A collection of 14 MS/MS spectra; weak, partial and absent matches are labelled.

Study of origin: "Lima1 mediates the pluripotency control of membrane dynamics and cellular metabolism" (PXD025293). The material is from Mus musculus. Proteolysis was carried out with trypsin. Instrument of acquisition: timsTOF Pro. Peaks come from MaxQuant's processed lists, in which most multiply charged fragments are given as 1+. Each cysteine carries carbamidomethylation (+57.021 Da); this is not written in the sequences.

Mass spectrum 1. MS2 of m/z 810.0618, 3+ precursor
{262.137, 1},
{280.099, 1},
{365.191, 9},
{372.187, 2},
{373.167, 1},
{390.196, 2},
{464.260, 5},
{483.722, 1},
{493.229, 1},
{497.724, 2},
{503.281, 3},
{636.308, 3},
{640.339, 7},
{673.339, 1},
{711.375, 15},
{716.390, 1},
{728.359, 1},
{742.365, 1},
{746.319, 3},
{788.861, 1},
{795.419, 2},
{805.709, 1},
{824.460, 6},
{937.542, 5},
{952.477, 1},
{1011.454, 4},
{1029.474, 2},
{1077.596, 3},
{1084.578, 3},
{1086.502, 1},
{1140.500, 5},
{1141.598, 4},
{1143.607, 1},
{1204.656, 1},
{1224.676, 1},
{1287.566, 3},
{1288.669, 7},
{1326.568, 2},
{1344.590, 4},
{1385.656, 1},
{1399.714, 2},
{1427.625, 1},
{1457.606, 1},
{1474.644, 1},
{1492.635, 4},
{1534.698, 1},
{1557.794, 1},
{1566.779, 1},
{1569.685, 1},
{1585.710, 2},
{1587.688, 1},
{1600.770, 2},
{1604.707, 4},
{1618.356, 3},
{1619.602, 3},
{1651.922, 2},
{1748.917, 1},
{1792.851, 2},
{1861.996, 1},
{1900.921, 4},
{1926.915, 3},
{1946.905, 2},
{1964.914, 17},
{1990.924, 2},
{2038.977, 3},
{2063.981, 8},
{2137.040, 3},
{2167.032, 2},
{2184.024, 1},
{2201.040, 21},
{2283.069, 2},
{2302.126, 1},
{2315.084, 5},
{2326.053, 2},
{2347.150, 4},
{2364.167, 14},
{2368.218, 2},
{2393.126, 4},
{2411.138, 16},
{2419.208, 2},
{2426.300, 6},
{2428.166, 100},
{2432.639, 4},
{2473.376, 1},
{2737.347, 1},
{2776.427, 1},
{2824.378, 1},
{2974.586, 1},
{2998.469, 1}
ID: LNHVGDW[Dioxidation]GTQFGM[Oxidation]LIAHLQDK (85%) or another sequence or form (15%)
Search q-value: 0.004 | From protein: Arginine--tRNA ligase, cytoplasmic (Rars1, Q9D0I9) | Stretches of unproven order: G5-D6, W7-Q10, D20-K21
Peaks accounted for: 262.137 -> y2, 390.196 -> y3, 503.281 -> y4, 640.339 -> y5, 711.375 -> y6, 824.460 -> y7, 937.542 -> y8, 1084.578 -> y9, 1141.598 -> y10, 1288.669 -> y11, 1792.851 -> y15, 1964.914 -> y17, 2063.981 -> y18, 2201.040 -> y19, 2315.084 -> y20, 365.191 -> b3, 464.260 -> b4, 636.308 -> b6, 1140.500 -> b10, 1287.566 -> b11, 1344.590 -> b12, 746.319 -> b13²⁺, 1604.707 -> b14, 2038.977 -> b18, 2167.032 -> b19, 372.187 -> y3-H2O, 373.167 -> y3-NH3, 1077.596 -> y10-CH4SO, 1224.676 -> y11-CH4SO, 1399.714 -> y12-NH3, 1900.921 -> y17-CH4SO, 1946.905 -> y17-H2O, 2137.040 -> y19-CH4SO, 2184.024 -> y19-NH3, 497.724 -> b9-H2O²⁺, 1326.568 -> b12-H2O, 1427.625 -> b13-CH4SO, 1587.688 -> b14-NH3, 2428.166 -> precursor

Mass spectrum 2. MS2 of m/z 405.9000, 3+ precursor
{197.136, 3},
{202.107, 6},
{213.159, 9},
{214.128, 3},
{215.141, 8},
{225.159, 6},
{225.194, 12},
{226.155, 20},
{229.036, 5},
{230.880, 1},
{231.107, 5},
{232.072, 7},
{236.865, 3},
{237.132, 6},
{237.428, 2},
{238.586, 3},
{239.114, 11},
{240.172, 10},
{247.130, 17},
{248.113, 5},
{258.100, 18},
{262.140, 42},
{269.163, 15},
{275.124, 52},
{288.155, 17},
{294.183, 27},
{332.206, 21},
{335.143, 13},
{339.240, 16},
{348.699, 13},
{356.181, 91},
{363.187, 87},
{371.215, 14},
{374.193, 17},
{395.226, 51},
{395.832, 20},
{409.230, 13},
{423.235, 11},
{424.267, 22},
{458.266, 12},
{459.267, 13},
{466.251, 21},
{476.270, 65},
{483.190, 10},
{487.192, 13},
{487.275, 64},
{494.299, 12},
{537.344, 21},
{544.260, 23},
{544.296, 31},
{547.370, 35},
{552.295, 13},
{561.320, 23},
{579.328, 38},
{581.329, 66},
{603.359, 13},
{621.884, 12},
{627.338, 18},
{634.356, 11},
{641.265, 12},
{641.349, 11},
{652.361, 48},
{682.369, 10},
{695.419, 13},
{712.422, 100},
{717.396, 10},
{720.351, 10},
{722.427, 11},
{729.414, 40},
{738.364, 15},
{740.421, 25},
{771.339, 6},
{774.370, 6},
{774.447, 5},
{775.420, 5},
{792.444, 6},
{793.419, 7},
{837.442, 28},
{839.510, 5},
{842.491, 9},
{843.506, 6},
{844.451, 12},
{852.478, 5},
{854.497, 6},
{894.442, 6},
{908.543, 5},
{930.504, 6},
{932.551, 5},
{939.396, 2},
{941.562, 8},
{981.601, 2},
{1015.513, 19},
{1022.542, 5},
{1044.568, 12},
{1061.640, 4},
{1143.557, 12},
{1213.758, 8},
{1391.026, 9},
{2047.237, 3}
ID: HHVLGT[Dehydrated]IITDK (90%)
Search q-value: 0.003 | From protein: BOS complex subunit NOMO1 (Nomo1, Q6GQT9) | Stretches of unproven order: D10-K11
Peaks accounted for: 262.140 -> y2, 363.187 -> y3, 476.270 -> y4, 729.414 -> y7, 842.491 -> y8, 941.562 -> y9, 275.124 -> b2, 374.193 -> b3, 487.275 -> b4, 544.296 -> b5, 627.338 -> b6, 740.421 -> b7, 458.266 -> y4-H2O, 356.181 -> b3-H2O, 247.130 -> a2, 712.422 -> a7

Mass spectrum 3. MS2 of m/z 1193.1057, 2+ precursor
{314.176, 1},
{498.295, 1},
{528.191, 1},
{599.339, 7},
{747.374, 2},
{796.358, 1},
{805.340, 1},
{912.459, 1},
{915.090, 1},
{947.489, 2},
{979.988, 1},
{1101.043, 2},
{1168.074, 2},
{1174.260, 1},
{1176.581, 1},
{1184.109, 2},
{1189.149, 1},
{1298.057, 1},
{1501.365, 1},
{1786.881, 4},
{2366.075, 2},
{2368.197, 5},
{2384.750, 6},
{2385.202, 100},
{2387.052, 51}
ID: ALLEATPDTPACVVSLSGNQSVR (90%)
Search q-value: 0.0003 | From protein: ATP-dependent 6-phosphofructokinase, liver type (Pfkl, P12382) | Stretches of unproven order: A1-L2, L3-E4, P7-T9, P10-V14, S15-L16, S17-R23
Peaks accounted for: 747.374 -> y7, 947.489 -> y9, 1786.881 -> y17, 979.988 -> y19²⁺, 1101.043 -> y21²⁺, 498.295 -> b5, 599.339 -> b6, 912.459 -> b9, 1184.109 -> precursor-H2O²⁺, 2385.202 -> precursor

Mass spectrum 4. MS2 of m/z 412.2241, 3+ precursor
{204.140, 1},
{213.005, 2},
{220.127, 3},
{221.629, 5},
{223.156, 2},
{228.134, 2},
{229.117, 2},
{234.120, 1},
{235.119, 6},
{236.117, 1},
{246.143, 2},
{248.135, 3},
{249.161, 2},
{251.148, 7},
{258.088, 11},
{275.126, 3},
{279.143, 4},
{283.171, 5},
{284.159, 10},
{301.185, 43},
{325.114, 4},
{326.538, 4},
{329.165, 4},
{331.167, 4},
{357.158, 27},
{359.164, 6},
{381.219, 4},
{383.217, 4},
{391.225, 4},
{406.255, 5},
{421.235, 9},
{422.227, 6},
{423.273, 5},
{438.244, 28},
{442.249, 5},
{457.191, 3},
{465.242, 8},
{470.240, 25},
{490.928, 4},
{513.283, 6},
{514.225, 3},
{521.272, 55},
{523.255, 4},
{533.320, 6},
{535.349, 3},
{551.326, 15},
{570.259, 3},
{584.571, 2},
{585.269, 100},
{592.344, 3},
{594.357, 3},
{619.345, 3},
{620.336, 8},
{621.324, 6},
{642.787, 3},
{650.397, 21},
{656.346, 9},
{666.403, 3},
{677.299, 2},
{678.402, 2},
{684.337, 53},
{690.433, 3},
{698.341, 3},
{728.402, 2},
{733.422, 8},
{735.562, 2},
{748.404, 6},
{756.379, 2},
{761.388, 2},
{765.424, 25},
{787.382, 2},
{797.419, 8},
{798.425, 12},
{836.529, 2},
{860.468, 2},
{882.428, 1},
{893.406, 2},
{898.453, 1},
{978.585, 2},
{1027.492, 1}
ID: no confident match

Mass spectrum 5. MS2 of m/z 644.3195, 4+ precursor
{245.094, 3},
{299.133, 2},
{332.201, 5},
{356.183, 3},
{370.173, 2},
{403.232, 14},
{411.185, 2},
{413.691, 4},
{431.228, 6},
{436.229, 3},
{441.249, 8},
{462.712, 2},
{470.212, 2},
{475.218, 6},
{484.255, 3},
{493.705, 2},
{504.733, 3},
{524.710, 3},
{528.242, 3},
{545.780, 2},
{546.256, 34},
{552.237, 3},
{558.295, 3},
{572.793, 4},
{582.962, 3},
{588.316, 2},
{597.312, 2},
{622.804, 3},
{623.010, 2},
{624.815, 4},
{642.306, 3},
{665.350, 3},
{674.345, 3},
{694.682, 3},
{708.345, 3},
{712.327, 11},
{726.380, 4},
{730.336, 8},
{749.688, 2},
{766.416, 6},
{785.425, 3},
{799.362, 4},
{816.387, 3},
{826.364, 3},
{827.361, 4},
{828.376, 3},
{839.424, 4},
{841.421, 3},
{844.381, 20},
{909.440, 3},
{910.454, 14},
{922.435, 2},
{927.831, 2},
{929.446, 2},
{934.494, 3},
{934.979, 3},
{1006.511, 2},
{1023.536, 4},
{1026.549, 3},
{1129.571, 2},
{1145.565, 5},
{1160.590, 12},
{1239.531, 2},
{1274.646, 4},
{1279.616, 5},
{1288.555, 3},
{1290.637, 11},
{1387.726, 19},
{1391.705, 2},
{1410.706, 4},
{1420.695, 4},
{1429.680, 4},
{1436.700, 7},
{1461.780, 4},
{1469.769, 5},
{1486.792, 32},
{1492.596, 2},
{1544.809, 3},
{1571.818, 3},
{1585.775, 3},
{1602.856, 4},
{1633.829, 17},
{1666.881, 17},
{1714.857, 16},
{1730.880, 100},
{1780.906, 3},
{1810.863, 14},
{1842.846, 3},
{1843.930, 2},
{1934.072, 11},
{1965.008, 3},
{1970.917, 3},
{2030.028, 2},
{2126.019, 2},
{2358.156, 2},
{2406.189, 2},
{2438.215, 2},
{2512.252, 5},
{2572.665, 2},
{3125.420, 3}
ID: AYT[Dehydrated]IDPSNPM[Oxidation]VLNHLANHFFFK (50%) or AYTID[Dehydrated]PSNPM[Oxidation]VLNHLANHFFFK (25%) or AYTID[Dehydrated]PSNP[Oxidation]MVLNHLANHFFFK (5%) or another sequence or form (20%)
From protein: RNA polymerase-associated protein CTR9 homolog (Ctr9, Q62018)
Peaks accounted for for the leading candidate: 441.249 -> y3, 588.316 -> y4, 839.424 -> y6, 910.454 -> y7, 1023.536 -> y8, 1160.590 -> y9, 1274.646 -> y10, 1387.726 -> y11, 1486.792 -> y12, 1633.829 -> y13, 1730.880 -> y14, 431.228 -> b4, 546.256 -> b5, 730.336 -> b7, 844.381 -> b8, 708.345 -> y5-NH3, 1006.511 -> y8-NH3, 1469.769 -> y12-NH3, 1666.881 -> y14-CH4SO, 1965.008 -> y17-CH4SO, 2126.019 -> y18-H2O, 528.242 -> b5-H2O, 712.327 -> b7-H2O, 826.364 -> b8-H2O, 827.361 -> b8-NH3, 403.232 -> a4, 816.387 -> a8, 245.094 -> PM[Oxidation] internal, 299.133 -> PSN internal, 436.229 -> NHLA internal, 470.212 -> ANHF internal, 475.218 -> YT[Dehydrated]ID internal

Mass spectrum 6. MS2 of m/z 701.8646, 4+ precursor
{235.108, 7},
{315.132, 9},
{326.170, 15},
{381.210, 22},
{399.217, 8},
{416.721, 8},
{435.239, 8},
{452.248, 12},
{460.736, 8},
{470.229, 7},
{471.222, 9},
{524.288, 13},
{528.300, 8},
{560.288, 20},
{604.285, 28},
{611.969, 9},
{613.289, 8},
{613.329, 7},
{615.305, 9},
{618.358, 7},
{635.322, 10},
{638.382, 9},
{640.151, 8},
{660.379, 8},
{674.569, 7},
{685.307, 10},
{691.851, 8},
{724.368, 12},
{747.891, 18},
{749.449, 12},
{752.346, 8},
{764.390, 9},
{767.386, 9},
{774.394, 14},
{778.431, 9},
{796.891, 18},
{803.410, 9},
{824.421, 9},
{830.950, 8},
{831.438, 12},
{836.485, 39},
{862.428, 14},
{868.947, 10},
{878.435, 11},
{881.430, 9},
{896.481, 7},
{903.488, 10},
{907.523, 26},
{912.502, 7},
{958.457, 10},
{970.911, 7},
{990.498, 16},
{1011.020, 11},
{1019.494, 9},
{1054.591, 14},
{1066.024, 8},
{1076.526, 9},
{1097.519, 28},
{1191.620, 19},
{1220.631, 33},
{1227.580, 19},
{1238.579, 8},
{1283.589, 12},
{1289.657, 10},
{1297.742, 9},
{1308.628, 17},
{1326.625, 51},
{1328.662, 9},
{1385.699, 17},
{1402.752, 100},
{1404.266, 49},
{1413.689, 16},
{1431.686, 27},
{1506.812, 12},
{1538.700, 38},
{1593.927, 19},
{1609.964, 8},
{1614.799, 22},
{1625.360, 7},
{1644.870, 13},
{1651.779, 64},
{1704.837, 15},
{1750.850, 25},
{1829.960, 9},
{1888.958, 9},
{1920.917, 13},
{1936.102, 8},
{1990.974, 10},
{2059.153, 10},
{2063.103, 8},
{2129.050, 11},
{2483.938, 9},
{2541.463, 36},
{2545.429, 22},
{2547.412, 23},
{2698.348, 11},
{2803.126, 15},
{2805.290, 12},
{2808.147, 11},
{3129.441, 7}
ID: RGIH[Oxidation]CAIDASQTPDIVFASILAAFSK (65%) or another sequence or form (35%)
Peaks accounted for: 381.210 -> y3, 452.248 -> y4, 749.449 -> y7, 836.485 -> y8, 907.523 -> y9, 1054.591 -> y10, 824.421 -> b7, 470.229 -> b8²⁺, 1097.519 -> b10, 613.289 -> b11²⁺, 1326.625 -> b12, 1538.700 -> b14, 1651.779 -> b15, 1750.850 -> b16, 618.358 -> y6-H2O, 604.285 -> b11-H2O²⁺, 1019.494 -> b19-H2O²⁺, 1076.526 -> b20-NH3²⁺, 326.170 -> PDI internal

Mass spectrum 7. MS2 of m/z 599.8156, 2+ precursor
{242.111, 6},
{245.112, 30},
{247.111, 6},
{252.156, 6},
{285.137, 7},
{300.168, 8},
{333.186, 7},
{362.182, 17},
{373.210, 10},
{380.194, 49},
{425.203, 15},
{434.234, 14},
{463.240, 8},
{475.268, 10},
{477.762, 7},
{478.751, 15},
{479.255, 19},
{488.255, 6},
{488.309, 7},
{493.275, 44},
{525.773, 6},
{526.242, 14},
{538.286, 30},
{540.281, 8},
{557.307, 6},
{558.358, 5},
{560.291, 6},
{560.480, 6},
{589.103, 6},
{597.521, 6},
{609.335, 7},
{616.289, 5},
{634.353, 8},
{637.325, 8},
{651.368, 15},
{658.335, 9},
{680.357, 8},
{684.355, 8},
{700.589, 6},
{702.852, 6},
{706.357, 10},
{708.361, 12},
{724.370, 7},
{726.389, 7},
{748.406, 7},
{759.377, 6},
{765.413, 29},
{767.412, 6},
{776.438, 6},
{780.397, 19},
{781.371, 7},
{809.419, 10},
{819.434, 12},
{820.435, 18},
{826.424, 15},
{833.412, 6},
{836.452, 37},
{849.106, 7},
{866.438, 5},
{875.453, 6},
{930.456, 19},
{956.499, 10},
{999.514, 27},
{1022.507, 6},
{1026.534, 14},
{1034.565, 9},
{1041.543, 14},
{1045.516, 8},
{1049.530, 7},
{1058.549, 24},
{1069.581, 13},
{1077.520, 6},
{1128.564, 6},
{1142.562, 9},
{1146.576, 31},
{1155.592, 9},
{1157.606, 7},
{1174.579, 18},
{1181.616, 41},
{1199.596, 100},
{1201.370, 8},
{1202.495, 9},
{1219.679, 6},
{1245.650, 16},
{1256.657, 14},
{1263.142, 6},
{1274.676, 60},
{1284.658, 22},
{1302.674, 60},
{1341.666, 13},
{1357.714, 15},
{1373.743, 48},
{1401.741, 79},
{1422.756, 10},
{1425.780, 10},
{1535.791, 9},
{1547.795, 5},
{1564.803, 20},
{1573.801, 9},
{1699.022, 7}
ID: EIHLWFKPE (99%)
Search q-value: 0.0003 | Stretches of unproven order: W5-F6, P8-E9
Peaks accounted for: 245.112 -> y2, 373.210 -> y3, 706.357 -> y5, 819.434 -> y6, 956.499 -> y7, 478.751 -> y7²⁺, 1069.581 -> y8, 380.194 -> b3, 493.275 -> b4, 826.424 -> b6, 477.762 -> b7²⁺, 362.182 -> b3-H2O, 475.268 -> b4-H2O

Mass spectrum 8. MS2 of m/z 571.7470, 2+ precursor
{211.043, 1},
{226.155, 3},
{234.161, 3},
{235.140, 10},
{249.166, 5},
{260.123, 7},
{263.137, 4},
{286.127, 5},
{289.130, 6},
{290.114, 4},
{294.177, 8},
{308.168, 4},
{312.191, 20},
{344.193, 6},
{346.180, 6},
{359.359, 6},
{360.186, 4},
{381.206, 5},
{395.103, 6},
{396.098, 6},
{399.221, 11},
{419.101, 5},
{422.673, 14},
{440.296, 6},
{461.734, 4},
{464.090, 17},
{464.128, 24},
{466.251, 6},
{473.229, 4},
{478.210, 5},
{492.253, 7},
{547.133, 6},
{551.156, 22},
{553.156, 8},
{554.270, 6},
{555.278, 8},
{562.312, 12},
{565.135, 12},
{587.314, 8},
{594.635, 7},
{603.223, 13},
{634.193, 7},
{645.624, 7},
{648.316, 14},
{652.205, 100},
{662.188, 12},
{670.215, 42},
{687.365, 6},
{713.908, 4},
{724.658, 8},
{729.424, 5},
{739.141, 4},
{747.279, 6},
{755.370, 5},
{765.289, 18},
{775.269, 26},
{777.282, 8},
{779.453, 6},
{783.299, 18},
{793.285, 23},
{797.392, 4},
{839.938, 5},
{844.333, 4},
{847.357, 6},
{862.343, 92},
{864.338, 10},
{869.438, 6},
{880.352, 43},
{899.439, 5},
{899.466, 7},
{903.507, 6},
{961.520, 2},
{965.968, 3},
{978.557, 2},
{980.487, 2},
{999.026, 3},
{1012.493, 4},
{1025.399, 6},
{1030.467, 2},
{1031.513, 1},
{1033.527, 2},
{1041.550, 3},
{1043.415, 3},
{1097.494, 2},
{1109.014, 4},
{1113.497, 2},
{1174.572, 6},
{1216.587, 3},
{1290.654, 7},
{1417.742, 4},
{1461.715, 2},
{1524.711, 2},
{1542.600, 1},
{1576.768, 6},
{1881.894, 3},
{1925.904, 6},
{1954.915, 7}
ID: VYCMLGDGEV (30%) or another sequence or form (70%)
Peaks accounted for: 880.352 -> y8, 1043.415 -> y9, 263.137 -> b2, 1025.399 -> b9, 862.343 -> y8-H2O, 235.140 -> a2

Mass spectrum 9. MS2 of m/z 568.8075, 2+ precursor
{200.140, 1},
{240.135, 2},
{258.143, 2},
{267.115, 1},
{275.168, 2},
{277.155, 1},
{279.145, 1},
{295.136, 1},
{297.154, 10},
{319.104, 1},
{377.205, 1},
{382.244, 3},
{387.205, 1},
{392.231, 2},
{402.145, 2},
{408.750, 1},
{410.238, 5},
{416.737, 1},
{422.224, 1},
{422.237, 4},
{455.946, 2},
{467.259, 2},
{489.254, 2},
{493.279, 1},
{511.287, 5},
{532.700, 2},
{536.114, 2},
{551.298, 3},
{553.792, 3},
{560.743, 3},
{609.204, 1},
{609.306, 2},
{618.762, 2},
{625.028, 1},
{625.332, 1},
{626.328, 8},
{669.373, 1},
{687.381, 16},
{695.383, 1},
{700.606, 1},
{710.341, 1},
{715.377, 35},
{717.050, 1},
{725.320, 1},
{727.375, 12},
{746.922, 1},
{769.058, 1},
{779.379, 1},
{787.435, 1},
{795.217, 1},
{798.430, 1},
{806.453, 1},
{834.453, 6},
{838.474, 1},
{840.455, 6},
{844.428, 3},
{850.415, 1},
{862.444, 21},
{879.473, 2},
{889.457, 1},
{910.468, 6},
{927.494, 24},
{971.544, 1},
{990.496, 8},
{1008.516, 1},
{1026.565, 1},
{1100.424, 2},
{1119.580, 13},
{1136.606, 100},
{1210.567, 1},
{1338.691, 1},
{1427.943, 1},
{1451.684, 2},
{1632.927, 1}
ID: not identified

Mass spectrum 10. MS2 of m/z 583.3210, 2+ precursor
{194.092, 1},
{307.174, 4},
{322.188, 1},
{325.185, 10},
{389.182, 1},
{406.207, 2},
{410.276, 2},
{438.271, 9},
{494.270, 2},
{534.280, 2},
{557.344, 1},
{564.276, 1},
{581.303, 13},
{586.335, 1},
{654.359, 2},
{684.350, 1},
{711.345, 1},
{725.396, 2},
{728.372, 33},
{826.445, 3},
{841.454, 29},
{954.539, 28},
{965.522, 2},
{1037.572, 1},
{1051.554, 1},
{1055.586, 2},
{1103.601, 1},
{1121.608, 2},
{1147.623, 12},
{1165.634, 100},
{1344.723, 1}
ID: QT[Dehydrated]LLFSATFR (80%) or another sequence or form (20%)
Peaks accounted for: 322.188 -> y2, 494.270 -> y4, 581.303 -> y5, 728.372 -> y6, 841.454 -> y7, 954.539 -> y8, 1037.572 -> y9, 325.185 -> b3, 438.271 -> b4, 406.207 -> y3-NH3, 564.276 -> y5-NH3, 711.345 -> y6-NH3, 194.092 -> b2-H2O, 307.174 -> b3-H2O, 654.359 -> b6-H2O, 725.396 -> b7-H2O, 826.445 -> b8-H2O, 410.276 -> a4, 1165.634 -> precursor

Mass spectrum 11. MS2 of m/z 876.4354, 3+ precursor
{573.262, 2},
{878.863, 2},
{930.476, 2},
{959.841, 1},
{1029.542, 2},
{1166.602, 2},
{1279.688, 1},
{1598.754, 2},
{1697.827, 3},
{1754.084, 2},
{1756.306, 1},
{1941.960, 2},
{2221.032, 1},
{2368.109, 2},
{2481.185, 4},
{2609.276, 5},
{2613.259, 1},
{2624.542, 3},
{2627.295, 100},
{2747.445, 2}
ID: QGLYE[Dehydrated]LSANNFELHVSQGNHFIK (20%) or QGLYELS[Dehydrated]ANNFELHVSQGNHFIK (15%) or another sequence or form (65%)
Peaks accounted for for the leading candidate: 930.476 -> y8, 1029.542 -> y9, 1166.602 -> y10, 1279.688 -> y11, 1941.960 -> y17, 573.262 -> b5, 1598.754 -> b14, 1697.827 -> b15, 2221.032 -> b20, 2368.109 -> b21, 2481.185 -> b22, 2627.295 -> precursor

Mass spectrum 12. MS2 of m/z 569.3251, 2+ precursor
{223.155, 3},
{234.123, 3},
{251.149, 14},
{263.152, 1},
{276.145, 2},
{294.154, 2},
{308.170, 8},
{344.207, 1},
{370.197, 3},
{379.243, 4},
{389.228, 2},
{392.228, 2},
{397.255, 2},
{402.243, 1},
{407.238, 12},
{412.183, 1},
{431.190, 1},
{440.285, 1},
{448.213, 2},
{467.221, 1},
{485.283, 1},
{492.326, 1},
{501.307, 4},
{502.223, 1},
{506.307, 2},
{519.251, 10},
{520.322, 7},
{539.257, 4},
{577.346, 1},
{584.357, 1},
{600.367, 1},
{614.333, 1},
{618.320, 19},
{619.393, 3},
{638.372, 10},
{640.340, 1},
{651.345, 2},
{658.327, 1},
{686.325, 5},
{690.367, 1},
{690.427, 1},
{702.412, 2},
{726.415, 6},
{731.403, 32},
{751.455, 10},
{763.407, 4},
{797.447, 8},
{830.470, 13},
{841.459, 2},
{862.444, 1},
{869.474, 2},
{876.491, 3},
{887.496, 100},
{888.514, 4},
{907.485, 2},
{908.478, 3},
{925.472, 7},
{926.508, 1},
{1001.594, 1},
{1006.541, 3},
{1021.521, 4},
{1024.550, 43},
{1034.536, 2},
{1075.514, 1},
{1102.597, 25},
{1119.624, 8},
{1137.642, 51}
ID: LHGVIVAADSR (99%)
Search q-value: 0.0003 | From protein: Proteasome subunit beta type-5 (Psmb5, O55234) | Stretches of unproven order: A8-D9, S10-R11
Peaks accounted for: 448.213 -> y4, 519.251 -> y5, 618.320 -> y6, 731.403 -> y7, 830.470 -> y8, 887.496 -> y9, 1024.550 -> y10, 251.149 -> b2, 308.170 -> b3, 407.238 -> b4, 520.322 -> b5, 619.393 -> b6, 690.427 -> b7, 876.491 -> b9, 431.190 -> y4-NH3, 502.223 -> y5-NH3, 869.474 -> y9-H2O, 1006.541 -> y10-H2O, 389.228 -> b4-H2O, 223.155 -> a2, 379.243 -> a4, 492.326 -> a5, 294.154 -> HGV internal

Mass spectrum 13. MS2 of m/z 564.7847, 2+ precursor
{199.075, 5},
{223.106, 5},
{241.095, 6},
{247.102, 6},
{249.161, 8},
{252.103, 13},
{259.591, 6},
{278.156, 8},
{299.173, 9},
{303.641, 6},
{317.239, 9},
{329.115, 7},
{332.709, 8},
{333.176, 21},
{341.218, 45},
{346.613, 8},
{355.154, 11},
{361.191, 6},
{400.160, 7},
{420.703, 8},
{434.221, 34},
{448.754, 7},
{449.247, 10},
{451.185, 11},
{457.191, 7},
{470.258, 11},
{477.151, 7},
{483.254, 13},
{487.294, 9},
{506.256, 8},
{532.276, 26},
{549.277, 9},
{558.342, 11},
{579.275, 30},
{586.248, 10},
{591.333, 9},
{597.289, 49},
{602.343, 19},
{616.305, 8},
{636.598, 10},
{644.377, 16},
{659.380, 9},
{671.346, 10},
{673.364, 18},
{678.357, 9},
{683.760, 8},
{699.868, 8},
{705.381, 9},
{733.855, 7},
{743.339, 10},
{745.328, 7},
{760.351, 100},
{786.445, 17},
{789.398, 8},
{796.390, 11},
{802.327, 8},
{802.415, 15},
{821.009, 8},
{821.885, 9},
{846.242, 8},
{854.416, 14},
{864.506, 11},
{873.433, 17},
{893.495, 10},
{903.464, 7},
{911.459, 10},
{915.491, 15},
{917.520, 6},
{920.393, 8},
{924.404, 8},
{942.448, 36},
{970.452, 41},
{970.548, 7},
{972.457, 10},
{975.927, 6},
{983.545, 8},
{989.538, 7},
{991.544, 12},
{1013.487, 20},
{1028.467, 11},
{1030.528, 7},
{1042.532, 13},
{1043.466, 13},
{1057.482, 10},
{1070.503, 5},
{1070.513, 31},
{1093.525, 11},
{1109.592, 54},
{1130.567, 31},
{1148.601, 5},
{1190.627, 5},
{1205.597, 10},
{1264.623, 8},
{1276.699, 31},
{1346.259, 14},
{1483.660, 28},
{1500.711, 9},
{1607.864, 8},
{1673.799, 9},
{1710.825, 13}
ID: SVS[Dehydrated]LYYTGEK (85%) or another sequence or form (15%)
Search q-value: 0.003 | From protein: Nucleolin (Ncl, P09405) | Stretches of unproven order: S1-V2, G8-K10
Peaks accounted for: 333.176 -> y3, 434.221 -> y4, 597.289 -> y5, 760.351 -> y6, 873.433 -> y7, 942.448 -> y8, 532.276 -> b5, 796.390 -> b7, 579.275 -> y5-H2O, 451.185 -> YTGE internal

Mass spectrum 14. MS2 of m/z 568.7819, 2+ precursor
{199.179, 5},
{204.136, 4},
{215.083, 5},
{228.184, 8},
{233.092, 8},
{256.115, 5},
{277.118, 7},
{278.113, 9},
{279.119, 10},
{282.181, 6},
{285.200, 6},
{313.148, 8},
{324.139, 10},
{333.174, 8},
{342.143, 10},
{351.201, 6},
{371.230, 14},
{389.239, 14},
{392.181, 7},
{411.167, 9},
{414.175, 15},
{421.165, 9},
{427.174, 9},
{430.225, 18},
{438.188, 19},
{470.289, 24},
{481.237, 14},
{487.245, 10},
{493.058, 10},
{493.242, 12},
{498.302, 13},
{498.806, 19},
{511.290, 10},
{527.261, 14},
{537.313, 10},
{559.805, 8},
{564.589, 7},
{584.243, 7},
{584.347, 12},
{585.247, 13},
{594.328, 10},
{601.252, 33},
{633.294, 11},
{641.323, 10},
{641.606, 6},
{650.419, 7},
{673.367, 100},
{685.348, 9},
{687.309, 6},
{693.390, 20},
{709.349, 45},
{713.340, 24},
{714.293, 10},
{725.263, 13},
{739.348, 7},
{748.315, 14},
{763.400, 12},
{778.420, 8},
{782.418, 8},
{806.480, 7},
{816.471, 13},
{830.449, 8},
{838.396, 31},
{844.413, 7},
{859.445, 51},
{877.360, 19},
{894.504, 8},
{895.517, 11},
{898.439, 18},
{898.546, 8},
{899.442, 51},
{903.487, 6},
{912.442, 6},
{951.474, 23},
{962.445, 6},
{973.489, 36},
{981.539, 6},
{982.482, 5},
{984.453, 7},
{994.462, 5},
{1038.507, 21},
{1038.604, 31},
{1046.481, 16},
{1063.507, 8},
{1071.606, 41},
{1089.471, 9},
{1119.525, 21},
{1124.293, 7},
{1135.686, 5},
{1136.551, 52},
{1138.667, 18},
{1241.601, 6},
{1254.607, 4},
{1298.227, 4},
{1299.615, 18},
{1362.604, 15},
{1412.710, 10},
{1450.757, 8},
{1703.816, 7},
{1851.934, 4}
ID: YNWHFELK (99%)
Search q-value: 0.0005 | From protein: Major vault protein (Mvp, Q9EQK5) | Stretches of unproven order: L7-K8
Peaks accounted for: 389.239 -> y3, 673.367 -> y5, 859.445 -> y6, 430.225 -> y6²⁺, 973.489 -> y7, 487.245 -> y7²⁺, 278.113 -> b2, 601.252 -> b4, 748.315 -> b5, 877.360 -> b6, 371.230 -> y3-H2O, 1136.551 -> precursor, 414.175 -> HFE internal, 438.188 -> NWH internal, 527.261 -> HFEL internal